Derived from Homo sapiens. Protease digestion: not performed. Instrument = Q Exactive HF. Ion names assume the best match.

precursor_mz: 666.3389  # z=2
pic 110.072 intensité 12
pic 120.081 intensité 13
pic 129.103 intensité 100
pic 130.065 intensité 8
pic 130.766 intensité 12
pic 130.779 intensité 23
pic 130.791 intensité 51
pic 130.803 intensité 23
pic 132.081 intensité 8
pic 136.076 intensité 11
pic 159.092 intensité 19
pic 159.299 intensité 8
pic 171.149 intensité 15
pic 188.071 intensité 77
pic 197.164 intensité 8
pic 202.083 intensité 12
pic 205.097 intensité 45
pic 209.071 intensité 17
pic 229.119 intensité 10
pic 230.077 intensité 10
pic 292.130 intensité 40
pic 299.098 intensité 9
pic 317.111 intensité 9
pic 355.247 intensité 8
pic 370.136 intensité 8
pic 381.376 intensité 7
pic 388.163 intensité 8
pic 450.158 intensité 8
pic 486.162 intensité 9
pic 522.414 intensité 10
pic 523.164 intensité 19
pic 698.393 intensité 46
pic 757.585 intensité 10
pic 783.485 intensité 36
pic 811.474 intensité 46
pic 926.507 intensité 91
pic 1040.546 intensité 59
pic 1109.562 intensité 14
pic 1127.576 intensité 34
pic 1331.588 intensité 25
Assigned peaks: 205.097 y1+, 292.130 y2+, 355.247 b3+, 698.393 b6+, 811.474 b7+, 926.507 b8+, 1040.546 b9+, 1127.576 b10+, 388.163 y3-H2O+, 1109.562 b10-H2O+, 171.149 a2+, 783.485 a7+, 202.083 NS internal, 229.119 ID internal, 230.077 DN internal, 299.098 DNS-H2O internal, 317.111 DNS internal, 159.092 imm W
Rank 1: VVRNTQIDNSW (confidence 99%)
Mods: none | Mass error: +0.2 ppm | Intensity explained: 52% | From protein: Galectin-9 (LGALS9, O00182) | Protein's organism: Homo sapiens | Observed mass: 1330.663 Da